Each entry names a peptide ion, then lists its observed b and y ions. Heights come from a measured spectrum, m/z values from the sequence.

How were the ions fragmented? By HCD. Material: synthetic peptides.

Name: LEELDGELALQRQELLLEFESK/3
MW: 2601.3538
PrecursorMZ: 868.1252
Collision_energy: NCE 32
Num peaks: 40
147.113 6 y1
234.145 32 y2
243.134 100 b2
363.187 10 y3
372.177 52 b3
485.261 6 b4
510.256 28 y4
600.288 5 b5
618.330 1 y10²⁺
639.298 25 y5
657.309 2 b6
684.362 4 b12²⁺
696.380 4 y11²⁺
748.391 3 b13²⁺
752.383 20 y6
760.409 9 y12²⁺
786.352 3 b7
812.912 2 b14²⁺
816.951 14 y13²⁺
852.470 27 y14²⁺
865.467 11 y7
869.455 2 b15²⁺
909.012 28 y15²⁺
925.997 1 b16²⁺
973.533 8 y16²⁺
978.551 7 y8
1002.044 55 y17²⁺
1059.557 63 y18²⁺
1107.593 6 y9
1116.099 38 y19²⁺
1180.621 51 y20²⁺
1235.652 2 y10
1245.142 12 y21²⁺
1367.717 4 b12
1391.753 3 y11
1495.775 4 b13
1519.812 2 y12
1632.896 1 y13
1703.933 3 y14
1850.986 4 b16

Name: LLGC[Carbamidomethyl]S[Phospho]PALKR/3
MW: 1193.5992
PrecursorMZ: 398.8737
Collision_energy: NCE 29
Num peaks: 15
175.119 22 y1
227.175 14 b2
284.197 1 b3
292.698 57 y5²⁺
303.214 11 y2
376.197 4 y6²⁺
416.298 24 y3
456.212 4 y7²⁺
484.723 37 y8²⁺
487.335 16 y4
541.265 14 y9²⁺
584.388 100 y5
751.386 5 y6
911.417 1 y7
968.438 2 y8

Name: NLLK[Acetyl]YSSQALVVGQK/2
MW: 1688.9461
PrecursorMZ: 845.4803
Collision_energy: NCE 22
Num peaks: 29
147.113 19 y1
228.134 25 b2
275.171 2 y2
332.193 56 y3
341.218 45 b3
431.261 47 y4
511.324 62 b4
530.330 22 y5
643.414 11 y6
674.387 26 b5
675.375 26 y12²⁺
714.451 17 y7
731.917 52 y13²⁺
761.419 11 b6
772.428 2 b14²⁺
788.459 5 y14²⁺
842.509 10 y8
848.451 2 b7
929.541 22 y9
976.510 6 b8
1016.573 69 y10
1047.547 10 b9
1160.631 18 b10
1179.637 100 y11
1259.699 20 b11
1349.742 50 y12
1358.768 19 b12
1462.826 11 y13
1543.848 5 b14

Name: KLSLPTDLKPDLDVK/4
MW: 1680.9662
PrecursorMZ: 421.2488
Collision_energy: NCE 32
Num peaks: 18
147.113 54 y1
242.186 31 b2
246.181 100 y2
329.218 22 b3
343.690 5 y6²⁺
361.208 8 y3
407.737 7 y7²⁺
414.231 3 y11³⁺
442.302 51 b4
464.279 7 y8²⁺
474.292 17 y4
521.793 7 y9²⁺
572.316 8 y10²⁺
589.319 7 y5
620.843 2 y11²⁺
686.372 73 y6
814.467 7 y7
927.551 3 y8

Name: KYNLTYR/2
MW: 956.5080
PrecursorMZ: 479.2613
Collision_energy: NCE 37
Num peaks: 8
175.119 30 y1
292.166 5 b2
338.182 9 y2
406.208 1 b3
439.230 21 y3
552.314 24 y4
666.357 97 y5
829.420 100 y6